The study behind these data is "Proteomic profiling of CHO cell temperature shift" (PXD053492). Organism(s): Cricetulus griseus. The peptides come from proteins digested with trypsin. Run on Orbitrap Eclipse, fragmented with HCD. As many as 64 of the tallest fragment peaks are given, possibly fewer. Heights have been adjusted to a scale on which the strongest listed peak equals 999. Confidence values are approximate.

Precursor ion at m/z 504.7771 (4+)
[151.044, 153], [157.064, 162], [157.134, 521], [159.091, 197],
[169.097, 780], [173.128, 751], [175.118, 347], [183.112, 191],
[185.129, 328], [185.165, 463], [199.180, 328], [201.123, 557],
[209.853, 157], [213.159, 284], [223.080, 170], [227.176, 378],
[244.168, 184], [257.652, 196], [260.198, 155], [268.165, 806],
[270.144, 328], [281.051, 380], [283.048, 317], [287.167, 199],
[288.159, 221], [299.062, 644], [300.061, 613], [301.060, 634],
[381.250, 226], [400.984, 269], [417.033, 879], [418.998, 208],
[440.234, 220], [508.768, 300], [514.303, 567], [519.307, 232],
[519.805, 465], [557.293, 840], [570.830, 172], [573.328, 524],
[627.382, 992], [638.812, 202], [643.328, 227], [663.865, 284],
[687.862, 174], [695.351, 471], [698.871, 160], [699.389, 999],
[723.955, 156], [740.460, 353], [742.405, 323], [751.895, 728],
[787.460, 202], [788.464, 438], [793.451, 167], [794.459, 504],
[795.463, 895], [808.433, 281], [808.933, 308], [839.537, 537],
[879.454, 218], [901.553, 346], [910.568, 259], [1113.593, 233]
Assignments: y(1) at 175.118 | y(4) at 514.303 | y(4)^2 at 257.652 | y(6) at 742.405 | y(7) at 879.454 | y(7)^2 at 440.234 | y(8)^2 at 508.768 | y(9) at 1113.593 | y(9)^2 at 557.293 | y(10)^2 at 638.812 | y(11)^2 at 695.351 | y(13)^2 at 808.433 | b(2) at 201.123 | b(3) at 288.159 | b(13)^2 at 751.895 | b(2)-H2O at 183.112 | b(3)-H2O at 270.144 | a(2) at 173.128 | y(13)^2 13C at 808.933
Matches: {"LSSLIILM[Dioxidation]PHHVEPLER": "90%"}
Molecular formula: C90H150N24O26S
Precursor error: -4.0 ppm
Explained intensity: 29%
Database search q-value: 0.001
Residues whose order the peaks leave open: L1-S2, V12-E13, P14-E16